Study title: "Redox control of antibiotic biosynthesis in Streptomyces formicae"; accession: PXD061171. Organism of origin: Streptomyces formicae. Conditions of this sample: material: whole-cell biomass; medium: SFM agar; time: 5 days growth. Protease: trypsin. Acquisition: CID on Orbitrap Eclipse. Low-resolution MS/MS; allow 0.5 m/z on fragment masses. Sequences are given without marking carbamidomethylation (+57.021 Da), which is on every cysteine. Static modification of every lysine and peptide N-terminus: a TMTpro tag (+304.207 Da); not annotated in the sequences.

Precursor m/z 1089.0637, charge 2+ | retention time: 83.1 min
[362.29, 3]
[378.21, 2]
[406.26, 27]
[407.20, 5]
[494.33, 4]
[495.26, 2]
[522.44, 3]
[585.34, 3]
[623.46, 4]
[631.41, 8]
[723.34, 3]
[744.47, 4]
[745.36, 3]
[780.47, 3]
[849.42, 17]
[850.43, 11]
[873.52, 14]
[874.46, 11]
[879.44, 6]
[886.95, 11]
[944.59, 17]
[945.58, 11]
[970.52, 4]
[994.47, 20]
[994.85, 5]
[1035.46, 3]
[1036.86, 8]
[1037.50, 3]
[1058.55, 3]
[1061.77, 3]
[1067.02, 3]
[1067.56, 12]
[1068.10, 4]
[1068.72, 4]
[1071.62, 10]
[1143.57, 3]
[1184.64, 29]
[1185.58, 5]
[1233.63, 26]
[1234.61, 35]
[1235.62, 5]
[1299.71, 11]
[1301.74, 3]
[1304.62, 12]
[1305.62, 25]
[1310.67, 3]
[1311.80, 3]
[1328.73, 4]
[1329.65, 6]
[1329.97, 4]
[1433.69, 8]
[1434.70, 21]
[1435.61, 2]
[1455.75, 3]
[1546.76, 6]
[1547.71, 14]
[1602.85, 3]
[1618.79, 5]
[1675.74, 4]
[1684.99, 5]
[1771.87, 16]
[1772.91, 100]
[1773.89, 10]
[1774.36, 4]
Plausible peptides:
#1 TPGAIEAPTWPEEFATR (almost certain)
Calculated monoisotopic mass: 2176.1125 Da
Matched intensity: 32%
Bonds covered: 9 of 16
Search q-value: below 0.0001
Protein match: 2,3-dihydroxybenzoate-AMP ligase (KY5_3430, A0A291QA61)
Residues: 12-28
Protein's organism: Streptomyces formicae
Neutral mass: 2176.113 Da
Stretches of unproven order: P2-A4, P8-T9, P11-E12, F14-R17
Fragment annotation:
- 378.21: a1
- 406.26: b1
- 407.20: b1 iso1
- 494.33: y4
- 623.46: y5
- 631.41: b4
- 744.47: b5
- 745.36: b5 iso1
- 849.42: y7
- 850.43: y7 iso1
- 873.52: b6
- 944.59: b7
- 945.58: b7 iso1
- 1035.46: y8
- 1233.63: y10
- 1304.62: y11
- 1310.67: b10-H2O
- 1328.73: b10
- 1433.69: y12
- 1546.76: y13
- 1771.87: y16